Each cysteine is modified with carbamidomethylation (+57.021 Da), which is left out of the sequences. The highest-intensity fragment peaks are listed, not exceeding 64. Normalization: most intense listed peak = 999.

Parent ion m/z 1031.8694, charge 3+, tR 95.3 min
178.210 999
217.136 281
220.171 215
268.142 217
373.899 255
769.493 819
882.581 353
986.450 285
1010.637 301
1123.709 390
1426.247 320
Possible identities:
1. MLQDDDDTVHLPFEGGSLLQIPVK[+114.0429]ALK (prob. 0.55)
Identified fragments:
769.49: y6
1123.71: y9
882.58: y7
1010.64: y8
217.14: a2

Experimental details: This sample is of Homo sapiens origin. Experimental condition: strain: HEK293T; material: cells; extract: K-ε-GG ubiquitin remnant peptide enrichment. Proteolysis: trypsin. The measurements used Orbitrap Fusion Lumos as the mass spectrometer and HCD for fragmentation.